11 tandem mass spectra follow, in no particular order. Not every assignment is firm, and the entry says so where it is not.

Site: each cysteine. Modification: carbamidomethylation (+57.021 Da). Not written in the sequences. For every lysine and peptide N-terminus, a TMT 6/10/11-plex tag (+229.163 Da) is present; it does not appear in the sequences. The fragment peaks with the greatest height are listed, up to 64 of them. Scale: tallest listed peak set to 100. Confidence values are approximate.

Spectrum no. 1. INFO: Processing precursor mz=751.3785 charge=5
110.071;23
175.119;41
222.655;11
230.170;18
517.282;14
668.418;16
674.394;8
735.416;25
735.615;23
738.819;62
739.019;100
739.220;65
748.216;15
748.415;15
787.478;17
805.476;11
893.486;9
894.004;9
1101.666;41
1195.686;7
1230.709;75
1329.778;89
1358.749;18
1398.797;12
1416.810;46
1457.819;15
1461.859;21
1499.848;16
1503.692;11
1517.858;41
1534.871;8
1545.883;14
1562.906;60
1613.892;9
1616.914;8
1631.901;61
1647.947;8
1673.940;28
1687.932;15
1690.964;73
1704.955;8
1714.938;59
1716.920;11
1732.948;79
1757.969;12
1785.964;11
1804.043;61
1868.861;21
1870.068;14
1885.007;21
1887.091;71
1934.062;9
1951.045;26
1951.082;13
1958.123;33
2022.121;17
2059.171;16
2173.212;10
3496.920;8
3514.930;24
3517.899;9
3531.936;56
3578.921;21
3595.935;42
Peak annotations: 1195.69 (y6) | 1358.75 (y7 +Y) | 1457.82 (y8 +V) | 1716.92 (y10 +CV) | 1885.01 (y12 +PA) | 668.42 (b4) | 805.48 (b5 +H) | 1503.69 (b11) | 1868.86 (b14 +IHD) | 110.07 (imm H) | 230.17 (cleaved tag)
Candidate sequences:
  DLPIHACSYCGIHDPACVVYCNTSKK, 90%

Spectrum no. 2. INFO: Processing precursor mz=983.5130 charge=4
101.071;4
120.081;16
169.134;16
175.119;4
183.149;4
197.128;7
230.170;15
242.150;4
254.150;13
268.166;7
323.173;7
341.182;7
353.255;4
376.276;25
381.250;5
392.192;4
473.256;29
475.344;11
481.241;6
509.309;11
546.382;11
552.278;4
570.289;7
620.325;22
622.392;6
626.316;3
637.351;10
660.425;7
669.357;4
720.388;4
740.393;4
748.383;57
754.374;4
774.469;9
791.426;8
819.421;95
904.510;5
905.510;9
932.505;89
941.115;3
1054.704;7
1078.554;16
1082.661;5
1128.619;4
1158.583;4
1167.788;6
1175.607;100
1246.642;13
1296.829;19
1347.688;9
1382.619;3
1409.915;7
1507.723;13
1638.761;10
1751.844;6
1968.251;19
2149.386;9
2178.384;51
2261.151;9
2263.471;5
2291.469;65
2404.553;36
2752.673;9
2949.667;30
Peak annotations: 175.12 (y1 +R) | 626.32 (y5) | 754.37 (y6 +Q) | 1078.55 (y10) | 1175.61 (y11 +P) | 1246.64 (y12 +A) | 1347.69 (y13 +T) | 1507.72 (y14 +C) | 1638.76 (y15 +M) | 1751.84 (y16 +L) | 473.26 (b3 +GAD) | 620.33 (b4 +F) | 748.38 (b5 +Q) | 819.42 (b6 +A) | 932.51 (b7 +L) | 1128.62 (b9 +PV) | 1158.58 (y11-NH3) | 720.39 (a5) | 791.43 (a6) | 904.51 (a7) | 169.13 (internal-PV-CO) | 197.13 (internal-PV) | 242.15 (internal-LQ) | 254.15 (internal-PVG) | 268.17 (internal-VAP) | 323.17 (internal-APPG) | 341.18 (internal-PVGS) | 381.25 (internal-ALPV) | 509.31 (internal-PLGLQ) | 622.39 (internal-PLGLQL) | 101.07 (imm Q) | 120.08 (imm F) | 230.17 (cleaved tag)
Candidate sequences:
  GADFQALPVGSSAAVAPLGLQLMCTAPPGAVQGHWAR, 90%

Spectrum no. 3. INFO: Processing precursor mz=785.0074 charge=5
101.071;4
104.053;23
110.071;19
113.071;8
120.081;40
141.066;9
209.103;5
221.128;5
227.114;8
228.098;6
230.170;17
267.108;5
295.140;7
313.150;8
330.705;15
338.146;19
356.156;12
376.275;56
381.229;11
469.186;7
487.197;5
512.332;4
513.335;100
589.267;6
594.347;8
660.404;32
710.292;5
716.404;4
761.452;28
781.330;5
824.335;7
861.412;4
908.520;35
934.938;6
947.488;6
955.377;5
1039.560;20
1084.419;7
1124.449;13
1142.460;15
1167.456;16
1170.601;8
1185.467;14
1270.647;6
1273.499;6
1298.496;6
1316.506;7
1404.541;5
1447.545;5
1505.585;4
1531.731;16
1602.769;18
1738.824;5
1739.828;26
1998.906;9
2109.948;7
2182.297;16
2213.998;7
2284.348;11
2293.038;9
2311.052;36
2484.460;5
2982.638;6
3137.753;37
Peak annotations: 716.40 (y6) | 589.27 (b3 +EDD) | 101.07 (imm Q) | 110.07 (imm H) | 120.08 (imm F) | 230.17 (cleaved tag)
Candidate sequences:
  EDDLNSFNATDLKDLSSHQLNEFLAQTLQR, 60%

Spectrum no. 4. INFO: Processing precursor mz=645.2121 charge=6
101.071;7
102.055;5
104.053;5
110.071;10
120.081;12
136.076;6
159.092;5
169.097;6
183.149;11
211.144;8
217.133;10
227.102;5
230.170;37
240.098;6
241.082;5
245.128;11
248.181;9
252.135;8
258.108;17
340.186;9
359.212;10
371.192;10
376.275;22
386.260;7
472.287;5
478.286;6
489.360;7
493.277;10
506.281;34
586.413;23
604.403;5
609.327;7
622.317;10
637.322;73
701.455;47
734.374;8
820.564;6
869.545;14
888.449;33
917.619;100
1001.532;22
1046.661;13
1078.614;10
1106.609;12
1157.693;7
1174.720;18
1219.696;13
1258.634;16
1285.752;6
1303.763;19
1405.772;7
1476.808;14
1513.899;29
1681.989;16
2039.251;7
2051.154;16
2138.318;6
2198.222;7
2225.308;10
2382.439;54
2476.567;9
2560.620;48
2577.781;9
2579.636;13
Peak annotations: 376.28 (y1 +K) | 820.56 (y3 +SK) | 917.62 (y4 +P) | 1046.66 (y5 +E) | 1174.72 (y6 +Q) | 1303.76 (y7 +E) | 1513.90 (y9 +PI) | 1681.99 (y11 +PA) | 2039.25 (y12 +K) | 2138.32 (y13 +V) | 2382.44 (y15 +PF) | 359.21 (b1 +E) | 506.28 (b2 +F) | 637.32 (b3 +M) | 734.37 (b4 +P) | 888.45 (b6 +PG) | 1001.53 (b7 +L) | 1258.63 (b9 +QE) | 1157.69 (y6-NH3) | 1285.75 (y7-H2O) | 478.29 (a2) | 609.33 (a3) | 169.10 (internal-PA) | 183.15 (internal-IP-CO) | 211.14 (internal-IP) | 217.13 (internal-PF-CO) | 227.10 (internal-EP) | 240.10 (internal-QE-H2O) | 245.13 (internal-PF) | 252.14 (internal-PPG) | 258.11 (internal-QE) | 340.19 (internal-PIE) | 371.19 (internal-LQE) | 493.28 (internal-PPGLQ) | 604.40 (internal-FVK) | 622.32 (internal-PPGLQE) | 701.46 (internal-PFVK) | 869.55 (internal-PFVKPA) | 101.07 (imm Q) | 102.06 (imm E) | 104.05 (imm M) | 120.08 (imm F) | 230.17 (cleaved tag)
Candidate sequences:
  EFMPPGLQELIPFVKPAPIEQEPSKK, 99%

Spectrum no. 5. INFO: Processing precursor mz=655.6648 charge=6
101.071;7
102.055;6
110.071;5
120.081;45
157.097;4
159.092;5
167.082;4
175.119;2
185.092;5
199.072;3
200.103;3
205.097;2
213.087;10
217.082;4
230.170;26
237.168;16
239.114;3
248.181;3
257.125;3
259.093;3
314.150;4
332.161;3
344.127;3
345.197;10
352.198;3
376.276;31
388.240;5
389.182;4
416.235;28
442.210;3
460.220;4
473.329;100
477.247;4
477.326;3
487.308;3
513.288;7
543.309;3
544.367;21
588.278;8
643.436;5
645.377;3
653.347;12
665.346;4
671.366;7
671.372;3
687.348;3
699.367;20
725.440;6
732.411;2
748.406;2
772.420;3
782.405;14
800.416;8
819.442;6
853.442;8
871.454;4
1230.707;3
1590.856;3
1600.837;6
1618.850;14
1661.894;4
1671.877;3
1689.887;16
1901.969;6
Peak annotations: 376.28 (y1 +K) | 473.33 (y2 +P) | 237.17 (y2 2+) | 544.37 (y3 +A) | 643.44 (y4 +V) | 1230.71 (y10) | 345.20 (b1 +D) | 416.24 (b2 +A) | 513.29 (b3 +P) | 699.37 (b4 +W) | 800.42 (b5 +T) | 871.45 (b6 +A) | 1618.85 (b11) | 1689.89 (b12 +A) | 1901.97 (b14 +PD) | 782.41 (b5-H2O) | 853.44 (b6-H2O) | 1600.84 (b11-H2O) | 1671.88 (b12-H2O) | 388.24 (a2) | 671.37 (a4) | 772.42 (a5) | 1590.86 (a11) | 1661.89 (a12) | 157.10 (internal-PS-CO) | 167.08 (internal-PS-H2O) | 185.09 (internal-PS) | 199.07 (internal-SE-H2O) | 200.10 (internal-AQ) | 205.10 (internal-FG) | 213.09 (internal-PD) | 217.08 (internal-SE) | 257.13 (internal-GAQ) | 259.09 (internal-EE) | 314.15 (internal-FPS-H2O) | 332.16 (internal-FPS) | 344.13 (internal-PDM) | 389.18 (internal-PSFG) | 460.22 (internal-PSFGA) | 487.31 (internal-EK) | 588.28 (internal-PSFGAQ) | 645.38 (internal-SEKA) | 101.07 (imm Q) | 102.06 (imm E) | 120.08 (imm F) | 159.09 (imm W) | 230.17 (cleaved tag)
Candidate sequences:
  DAPWTASSSEKAPDMSSSEEFPSFGAQVAPK, 90%

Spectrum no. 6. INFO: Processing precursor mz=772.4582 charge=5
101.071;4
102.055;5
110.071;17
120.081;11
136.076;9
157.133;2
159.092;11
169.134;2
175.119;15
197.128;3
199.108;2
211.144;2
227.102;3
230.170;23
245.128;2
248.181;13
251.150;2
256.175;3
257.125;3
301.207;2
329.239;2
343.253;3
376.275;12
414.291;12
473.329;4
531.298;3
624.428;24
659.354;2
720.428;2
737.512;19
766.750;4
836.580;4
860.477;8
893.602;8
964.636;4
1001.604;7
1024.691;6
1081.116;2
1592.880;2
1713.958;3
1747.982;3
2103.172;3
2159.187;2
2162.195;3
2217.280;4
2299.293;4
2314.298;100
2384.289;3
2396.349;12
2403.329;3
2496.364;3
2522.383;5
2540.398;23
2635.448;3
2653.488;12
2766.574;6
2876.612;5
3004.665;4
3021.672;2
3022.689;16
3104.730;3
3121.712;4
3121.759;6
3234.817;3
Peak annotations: 175.12 (y1 +R) | 860.48 (y7) | 2217.28 (y15) | 2403.33 (y17 +AD) | 2540.40 (y18 +H) | 2653.49 (y19 +I) | 2766.57 (y20 +L) | 3022.69 (y23 +GAQ) | 3121.76 (y24 +V) | 3234.82 (y25 +I) | 301.21 (b1 +A) | 414.29 (b2 +L) | 624.43 (b4 +PL) | 737.51 (b5 +I) | 836.58 (b6 +V) | 893.60 (b7 +G) | 964.64 (b8 +A) | 2314.30 (y16-H2O) | 2522.38 (y18-H2O) | 2876.61 (y21-H2O) | 3004.67 (y23-H2O) | 3104.73 (y24-NH3) | 211.14 (internal-LP) | 251.15 (internal-IH) | 257.13 (internal-GAQ) | 101.07 (imm Q) | 102.06 (imm E) | 110.07 (imm H) | 230.17 (cleaved tag)
Candidate sequences:
  ALPLIVGAQLIHADKLGEKVEDSTMPIRR, 99%

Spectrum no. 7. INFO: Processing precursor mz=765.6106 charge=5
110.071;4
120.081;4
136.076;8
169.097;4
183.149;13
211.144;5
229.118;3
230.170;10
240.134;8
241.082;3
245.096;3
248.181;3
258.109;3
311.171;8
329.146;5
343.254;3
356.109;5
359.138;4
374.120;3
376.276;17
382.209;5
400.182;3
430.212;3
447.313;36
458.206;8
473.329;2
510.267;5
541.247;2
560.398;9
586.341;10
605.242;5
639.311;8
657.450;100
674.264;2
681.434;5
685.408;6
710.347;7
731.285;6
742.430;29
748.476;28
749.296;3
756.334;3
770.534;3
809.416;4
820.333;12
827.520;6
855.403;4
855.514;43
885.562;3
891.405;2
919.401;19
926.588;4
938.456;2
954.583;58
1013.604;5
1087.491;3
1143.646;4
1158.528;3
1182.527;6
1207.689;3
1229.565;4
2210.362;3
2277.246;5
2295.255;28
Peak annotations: 376.28 (y1 +K) | 447.31 (y2 +A) | 560.40 (y3 +I) | 657.45 (y4 +P) | 770.53 (y5 +I) | 885.56 (y6 +D) | 1143.65 (y8 +EE) | 343.25 (b1 +I) | 586.34 (b3 +QD) | 685.41 (b4 +V) | 742.43 (b5 +G) | 855.51 (b6 +L) | 954.58 (b7 +V) | 827.52 (a6) | 926.59 (a7) | 169.10 (internal-PA) | 183.15 (internal-IP-CO) | 211.14 (internal-IP) | 229.12 (internal-VE) | 240.13 (internal-PAA) | 245.10 (internal-PM[Oxidation]) | 258.11 (internal-QE) | 311.17 (internal-PAAA) | 329.15 (internal-AQE) | 356.11 (internal-EED-H2O) | 359.14 (internal-PM[Oxidation]GG) | 374.12 (internal-EED) | 382.21 (internal-PAAAA) | 400.18 (internal-QDVG) | 458.21 (internal-PM[Oxidation]GGV) | 510.27 (internal-PAAAAQ) | 605.24 (internal-PM[Oxidation]GGVM[Oxidation]) | 230.17 (cleaved tag)
Candidate sequences:
  IQDVGLVPM[Oxidation]GGVM[Oxidation]SGAVPAAAAQEAVEEDIPIAK, 90%

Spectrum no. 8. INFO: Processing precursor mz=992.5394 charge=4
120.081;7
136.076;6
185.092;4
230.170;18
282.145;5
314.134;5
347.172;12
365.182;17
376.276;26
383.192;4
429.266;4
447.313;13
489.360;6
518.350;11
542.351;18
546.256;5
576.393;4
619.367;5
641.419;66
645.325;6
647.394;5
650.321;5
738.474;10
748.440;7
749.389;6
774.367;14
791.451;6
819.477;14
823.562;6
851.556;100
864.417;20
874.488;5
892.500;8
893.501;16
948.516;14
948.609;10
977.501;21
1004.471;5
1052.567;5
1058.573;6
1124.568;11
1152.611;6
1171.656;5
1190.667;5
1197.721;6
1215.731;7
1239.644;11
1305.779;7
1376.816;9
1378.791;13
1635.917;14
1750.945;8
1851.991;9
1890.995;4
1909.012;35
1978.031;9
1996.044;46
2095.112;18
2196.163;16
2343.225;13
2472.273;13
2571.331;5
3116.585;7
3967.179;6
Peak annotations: 376.28 (y1 +K) | 447.31 (y2 +A) | 518.35 (y3 +A) | 647.39 (y4 +E) | 748.44 (y5 +T) | 819.48 (y6 +A) | 948.52 (y7 +E) | 1305.78 (y8 +K) | 1376.82 (y9 +A) | 1635.92 (y11 +CV) | 1750.95 (y12 +D) | 1851.99 (y13 +T) | 1909.01 (y14 +G) | 1996.04 (y15 +S) | 2095.11 (y16 +V) | 2196.16 (y17 +T) | 2343.23 (y18 +F) | 2472.27 (y19 +E) | 2571.33 (y20 +V) | 3116.59 (y25) | 429.27 (b2 +AQ) | 542.35 (b3 +L) | 641.42 (b4 +V) | 738.47 (b5 +P) | 851.56 (b6 +L) | 948.61 (b7 +P) | 1891.00 (y14-H2O) | 1978.03 (y15-H2O) | 1215.73 (b10-H2O) | 1378.79 (b11-H2O) | 823.56 (a6) | 185.09 (internal-PS) | 282.15 (internal-PPS) | 383.19 (internal-PPST) | 546.26 (internal-PPSTY) | 645.33 (internal-PPSTYV) | 120.08 (imm F) | 136.08 (imm Y) | 230.17 (cleaved tag)
Candidate sequences:
  AQLVPLPPSTYVEFTVSGTDCVAKEATEAAK, 99%

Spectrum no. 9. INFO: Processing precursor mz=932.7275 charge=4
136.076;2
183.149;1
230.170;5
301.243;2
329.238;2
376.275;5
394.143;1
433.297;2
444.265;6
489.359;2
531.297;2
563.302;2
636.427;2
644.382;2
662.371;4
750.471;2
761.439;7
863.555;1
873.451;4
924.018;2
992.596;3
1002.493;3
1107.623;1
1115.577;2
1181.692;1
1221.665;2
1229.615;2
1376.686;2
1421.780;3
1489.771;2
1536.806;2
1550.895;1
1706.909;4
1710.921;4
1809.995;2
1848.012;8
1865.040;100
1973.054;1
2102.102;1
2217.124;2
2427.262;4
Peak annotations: 376.28 (y1 +K) | 433.30 (y2 +G) | 1181.69 (y6) | 1550.90 (y9 +QQL) | 1810.00 (y11 +CV) | 1973.05 (y12 +Y) | 2102.10 (y13 +E) | 2217.12 (y14 +D) | 2427.26 (y16 +PI) | 563.30 (b3 +GFE) | 662.37 (b4 +V) | 761.44 (b5 +V) | 531.30 (y3-NH3) | 136.08 (imm Y) | 230.17 (cleaved tag)
Candidate sequences:
  GFEVVYM[Oxidation]TEPIDEYCVQQLKEFDGK, 99%

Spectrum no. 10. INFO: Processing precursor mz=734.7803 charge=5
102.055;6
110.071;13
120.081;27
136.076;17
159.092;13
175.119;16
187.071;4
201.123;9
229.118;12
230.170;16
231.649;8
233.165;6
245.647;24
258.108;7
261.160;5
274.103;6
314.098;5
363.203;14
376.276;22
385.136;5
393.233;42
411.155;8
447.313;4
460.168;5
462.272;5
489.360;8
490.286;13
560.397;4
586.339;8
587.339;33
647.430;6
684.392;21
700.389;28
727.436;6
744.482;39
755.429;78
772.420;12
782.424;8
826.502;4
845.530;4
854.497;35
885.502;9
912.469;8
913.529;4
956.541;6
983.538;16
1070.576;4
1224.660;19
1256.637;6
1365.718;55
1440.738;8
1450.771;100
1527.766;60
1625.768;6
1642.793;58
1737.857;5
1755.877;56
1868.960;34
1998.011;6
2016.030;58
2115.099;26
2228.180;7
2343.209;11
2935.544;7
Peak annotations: 175.12 (y1 +R) | 700.39 (y6) | 912.47 (y8 +PD) | 1224.66 (y11 +GVR) | 1440.74 (y13 +SE) | 1527.77 (y14 +S) | 1642.79 (y15 +D) | 1755.88 (y16 +I) | 1868.96 (y17 +L) | 2016.03 (y18 +F) | 2115.10 (y19 +V) | 2228.18 (y20 +I) | 2343.21 (y21 +D) | 393.23 (b1 +Y) | 490.29 (b2 +P) | 587.34 (b3 +P) | 684.39 (b4 +P) | 755.43 (b5 +A) | 854.50 (b6 +V) | 983.54 (b7 +E) | 1070.58 (b8 +S) | 1256.64 (b10 +DA) | 1625.77 (y15-NH3) | 1737.86 (y16-H2O) | 1998.01 (y18-H2O) | 727.44 (a5) | 826.50 (a6) | 187.07 (internal-DA) | 201.12 (internal-VE-CO) | 229.12 (internal-VE) | 233.17 (internal-FL-CO) | 258.11 (internal-DAA) | 261.16 (internal-FL) | 274.10 (internal-SDA) | 363.20 (internal-PPPA) | 462.27 (internal-PPPAV) | 102.06 (imm E) | 110.07 (imm H) | 120.08 (imm F) | 136.08 (imm Y) | 230.17 (cleaved tag)
Candidate sequences:
  YPPPAVESDAADIVFLIDSSEGVRPDGFAHIR, 99%

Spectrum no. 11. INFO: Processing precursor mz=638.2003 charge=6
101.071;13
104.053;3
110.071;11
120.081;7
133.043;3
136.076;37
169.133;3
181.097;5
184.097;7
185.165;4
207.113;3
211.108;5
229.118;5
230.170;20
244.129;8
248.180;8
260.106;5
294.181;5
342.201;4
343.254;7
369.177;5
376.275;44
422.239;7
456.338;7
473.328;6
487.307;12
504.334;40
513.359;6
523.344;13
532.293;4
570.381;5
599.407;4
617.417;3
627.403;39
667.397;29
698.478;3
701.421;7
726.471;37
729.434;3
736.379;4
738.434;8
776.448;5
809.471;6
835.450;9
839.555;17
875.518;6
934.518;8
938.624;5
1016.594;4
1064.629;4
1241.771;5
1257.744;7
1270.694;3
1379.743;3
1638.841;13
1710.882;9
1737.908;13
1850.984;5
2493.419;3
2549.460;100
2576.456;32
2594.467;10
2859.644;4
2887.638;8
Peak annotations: 376.28 (y1 +K) | 504.33 (y2 +Q) | 667.40 (y3 +Y) | 738.43 (y4 +A) | 809.47 (y5 +A) | 343.25 (b1 +L) | 456.34 (b2 +L) | 513.36 (b3 +G) | 627.40 (b4 +N) | 726.47 (b5 +V) | 839.56 (b6 +L) | 938.62 (b7 +V) | 2493.42 (b18) | 2594.47 (b19 +T) | 2887.64 (b22 +PPV) | 487.31 (y2-NH3) | 2576.46 (b19-H2O) | 599.41 (a4) | 698.48 (a5) | 2859.64 (a22) | 260.11 (internal-VC) | 294.18 (internal-PPV) | 422.24 (internal-PPVQ) | 101.07 (imm Q) | 110.07 (imm H) | 120.08 (imm F) | 133.04 (imm C(cam)) | 136.08 (imm Y) | 230.17 (cleaved tag)
Candidate sequences:
  LLGNVLVCVLAHHFGKEFTPPVQAAYQK, 99%

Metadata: The sample was taken from Homo sapiens. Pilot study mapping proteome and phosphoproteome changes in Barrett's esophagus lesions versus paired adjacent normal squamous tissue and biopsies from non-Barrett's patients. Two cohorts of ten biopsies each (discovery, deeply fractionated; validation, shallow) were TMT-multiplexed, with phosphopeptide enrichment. Digestion was done with trypsin. The instrument used was Q Exactive HF-X. These are deconvoluted peaks, so an ion of higher charge, the precursor included, can appear at its 1+ m/z.